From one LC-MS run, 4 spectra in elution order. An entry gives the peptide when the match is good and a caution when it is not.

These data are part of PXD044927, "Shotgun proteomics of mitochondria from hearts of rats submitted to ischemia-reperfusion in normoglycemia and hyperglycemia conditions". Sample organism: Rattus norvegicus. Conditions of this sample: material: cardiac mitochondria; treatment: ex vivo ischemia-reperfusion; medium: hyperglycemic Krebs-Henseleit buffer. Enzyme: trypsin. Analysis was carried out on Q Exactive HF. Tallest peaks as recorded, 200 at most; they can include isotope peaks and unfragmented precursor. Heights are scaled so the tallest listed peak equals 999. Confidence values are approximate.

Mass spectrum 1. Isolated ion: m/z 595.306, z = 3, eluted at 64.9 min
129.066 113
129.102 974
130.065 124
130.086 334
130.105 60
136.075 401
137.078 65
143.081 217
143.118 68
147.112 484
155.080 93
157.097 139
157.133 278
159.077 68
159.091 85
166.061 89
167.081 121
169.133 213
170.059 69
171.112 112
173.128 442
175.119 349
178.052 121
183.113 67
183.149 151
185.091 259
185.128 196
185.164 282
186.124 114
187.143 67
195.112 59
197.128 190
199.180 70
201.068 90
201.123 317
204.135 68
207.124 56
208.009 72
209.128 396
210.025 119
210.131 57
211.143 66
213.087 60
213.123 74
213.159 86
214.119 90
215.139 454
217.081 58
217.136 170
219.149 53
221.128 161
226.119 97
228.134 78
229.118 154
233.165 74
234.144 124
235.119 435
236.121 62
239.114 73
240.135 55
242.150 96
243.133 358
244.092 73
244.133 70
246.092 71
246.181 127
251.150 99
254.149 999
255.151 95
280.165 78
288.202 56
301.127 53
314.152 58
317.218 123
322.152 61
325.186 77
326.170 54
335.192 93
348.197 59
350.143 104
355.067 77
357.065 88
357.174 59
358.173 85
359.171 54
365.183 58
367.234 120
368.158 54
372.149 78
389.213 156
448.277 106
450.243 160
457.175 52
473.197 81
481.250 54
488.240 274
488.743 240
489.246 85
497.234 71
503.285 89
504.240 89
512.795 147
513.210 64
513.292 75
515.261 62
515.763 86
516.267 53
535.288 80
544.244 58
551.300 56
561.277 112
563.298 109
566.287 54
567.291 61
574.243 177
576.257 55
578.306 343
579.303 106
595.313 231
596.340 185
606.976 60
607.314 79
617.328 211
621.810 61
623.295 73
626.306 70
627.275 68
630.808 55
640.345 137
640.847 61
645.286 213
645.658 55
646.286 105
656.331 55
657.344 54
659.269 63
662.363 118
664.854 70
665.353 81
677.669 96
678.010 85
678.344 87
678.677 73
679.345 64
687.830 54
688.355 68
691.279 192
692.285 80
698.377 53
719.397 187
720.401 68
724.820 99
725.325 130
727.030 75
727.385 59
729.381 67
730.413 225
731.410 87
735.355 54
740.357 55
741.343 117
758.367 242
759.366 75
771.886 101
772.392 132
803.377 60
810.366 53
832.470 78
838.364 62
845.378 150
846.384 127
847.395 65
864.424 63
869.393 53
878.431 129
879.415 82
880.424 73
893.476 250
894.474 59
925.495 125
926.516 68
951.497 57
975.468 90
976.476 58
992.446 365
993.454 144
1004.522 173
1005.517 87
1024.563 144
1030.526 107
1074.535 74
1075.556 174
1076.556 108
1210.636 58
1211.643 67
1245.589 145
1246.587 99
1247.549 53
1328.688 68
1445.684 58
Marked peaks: no assignments
Likeliest peptide: no confident match
Observed mass: 1782.896 Da

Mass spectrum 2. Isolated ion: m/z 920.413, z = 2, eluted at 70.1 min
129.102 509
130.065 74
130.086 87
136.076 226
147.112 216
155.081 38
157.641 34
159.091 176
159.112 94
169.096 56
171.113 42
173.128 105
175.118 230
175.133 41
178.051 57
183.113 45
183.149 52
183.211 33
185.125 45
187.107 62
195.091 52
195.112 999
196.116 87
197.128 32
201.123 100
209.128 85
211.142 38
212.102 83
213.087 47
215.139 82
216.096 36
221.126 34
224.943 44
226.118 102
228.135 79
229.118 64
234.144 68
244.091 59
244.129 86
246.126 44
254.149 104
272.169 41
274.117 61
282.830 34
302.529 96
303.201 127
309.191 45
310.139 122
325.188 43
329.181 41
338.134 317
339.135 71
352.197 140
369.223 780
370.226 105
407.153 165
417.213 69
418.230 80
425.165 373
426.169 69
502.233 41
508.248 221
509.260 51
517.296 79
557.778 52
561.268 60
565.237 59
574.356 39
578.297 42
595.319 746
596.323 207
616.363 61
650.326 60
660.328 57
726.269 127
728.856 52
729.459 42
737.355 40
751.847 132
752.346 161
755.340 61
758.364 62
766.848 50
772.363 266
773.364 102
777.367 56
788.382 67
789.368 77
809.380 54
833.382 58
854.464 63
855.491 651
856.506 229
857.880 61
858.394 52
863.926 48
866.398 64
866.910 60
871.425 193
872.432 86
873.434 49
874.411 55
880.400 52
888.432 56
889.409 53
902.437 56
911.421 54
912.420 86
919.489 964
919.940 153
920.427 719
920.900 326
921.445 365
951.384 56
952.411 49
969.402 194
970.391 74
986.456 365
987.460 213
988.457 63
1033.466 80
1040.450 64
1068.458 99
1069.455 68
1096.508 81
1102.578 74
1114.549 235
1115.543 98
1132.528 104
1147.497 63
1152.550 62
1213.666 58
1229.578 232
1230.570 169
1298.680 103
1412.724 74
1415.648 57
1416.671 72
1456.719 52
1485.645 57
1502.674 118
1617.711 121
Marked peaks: no assignments
Likeliest peptide: no confident match
Observed mass: 1838.811 Da

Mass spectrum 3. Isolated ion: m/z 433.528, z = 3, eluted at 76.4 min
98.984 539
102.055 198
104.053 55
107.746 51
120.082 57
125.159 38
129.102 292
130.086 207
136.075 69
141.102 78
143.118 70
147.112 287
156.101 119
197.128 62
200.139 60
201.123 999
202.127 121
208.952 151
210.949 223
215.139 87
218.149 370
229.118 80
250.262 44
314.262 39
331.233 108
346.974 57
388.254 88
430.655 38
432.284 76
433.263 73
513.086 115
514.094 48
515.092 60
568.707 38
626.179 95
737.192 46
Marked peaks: no assignments
Likeliest peptide: none found
Observed mass: 1297.562 Da

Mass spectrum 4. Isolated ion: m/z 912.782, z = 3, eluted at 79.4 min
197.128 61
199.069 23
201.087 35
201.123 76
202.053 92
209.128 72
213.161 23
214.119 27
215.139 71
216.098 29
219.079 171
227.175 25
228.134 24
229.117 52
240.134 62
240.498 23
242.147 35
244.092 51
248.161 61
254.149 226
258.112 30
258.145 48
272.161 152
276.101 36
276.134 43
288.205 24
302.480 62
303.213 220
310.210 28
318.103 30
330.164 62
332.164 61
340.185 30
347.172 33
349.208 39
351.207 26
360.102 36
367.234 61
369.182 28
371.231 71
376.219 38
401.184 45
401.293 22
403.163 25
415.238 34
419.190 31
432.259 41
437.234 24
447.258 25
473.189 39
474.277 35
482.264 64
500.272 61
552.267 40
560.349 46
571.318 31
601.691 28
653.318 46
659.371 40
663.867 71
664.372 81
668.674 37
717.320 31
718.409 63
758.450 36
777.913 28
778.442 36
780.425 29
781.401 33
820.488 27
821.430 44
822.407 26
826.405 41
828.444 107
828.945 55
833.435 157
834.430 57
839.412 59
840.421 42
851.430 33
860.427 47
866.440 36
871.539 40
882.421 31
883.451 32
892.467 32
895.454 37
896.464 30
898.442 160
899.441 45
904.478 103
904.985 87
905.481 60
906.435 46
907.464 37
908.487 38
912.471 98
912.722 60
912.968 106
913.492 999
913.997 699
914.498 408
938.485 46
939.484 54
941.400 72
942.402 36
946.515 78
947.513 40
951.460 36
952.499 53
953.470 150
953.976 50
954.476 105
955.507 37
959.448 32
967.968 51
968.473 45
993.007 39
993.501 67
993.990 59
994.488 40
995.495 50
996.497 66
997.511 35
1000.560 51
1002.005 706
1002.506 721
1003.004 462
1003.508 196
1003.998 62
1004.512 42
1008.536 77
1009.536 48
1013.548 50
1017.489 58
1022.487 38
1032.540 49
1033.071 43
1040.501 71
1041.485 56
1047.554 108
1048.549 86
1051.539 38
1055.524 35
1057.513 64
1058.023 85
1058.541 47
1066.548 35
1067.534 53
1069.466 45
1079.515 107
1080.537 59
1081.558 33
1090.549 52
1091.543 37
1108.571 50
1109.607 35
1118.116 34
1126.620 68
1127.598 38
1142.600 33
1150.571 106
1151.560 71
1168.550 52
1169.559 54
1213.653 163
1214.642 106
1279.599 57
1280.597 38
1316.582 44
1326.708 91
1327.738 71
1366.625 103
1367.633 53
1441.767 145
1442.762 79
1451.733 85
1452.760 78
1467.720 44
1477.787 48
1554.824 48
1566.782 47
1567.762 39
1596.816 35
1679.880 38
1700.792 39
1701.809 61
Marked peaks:
  303.213 y2 +KR
  1008.536 y8
  1451.733 y13
  1566.782 y14 +D
  953.470 y17++ +PLE
  1002.005 y18++ +P
  219.079 b2 +AM[Oxidation]
  332.164 b3 +L
  419.190 b4 +S
  1041.485 b9
  500.272 y4-NH3
  839.412 y15-H2O++
  993.007 y18-H2O++
  993.501 y18-NH3++
  1057.513 y19-H2O++
  1150.571 y20-H2O++
  401.184 b4-H2O
  330.164 SEI internal
  340.185 PLE internal
  403.163 SWE internal
  552.267 PPLED internal
  953.976 y17++ isotope
  954.476 y17++ 2nd isotope
  1002.506 y18++ isotope
  1003.004 y18++ 2nd isotope
  1003.508 y18++ 3rd isotope
  1009.536 y8 isotope
  1058.023 y19-H2O++ isotope
Likeliest peptide: AM[Oxidation]LSWEPPLEDGGSEITNYIVDKR
Reliability: strong
Alternatives: none found
Formula: C120H186N30O41S
Matched intensity: 27%
Backbone bonds with an ion: 10 of 23
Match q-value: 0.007
Observed mass: 2735.324 Da
Order not shown by the fragments: A1-M2, W5-E6, P8-L9, G12-I16, T17-D22, K23-R24
Likely interfering peptide: AAFGLSEAGFNTAC[Nethylmaleimide]LTK, charge 2, m/z 913.44; its peaks: y2 248.161, b4 347.172, b10 951.460, y8 1022.487, y9 1079.515, y11 1279.599, y12 1366.625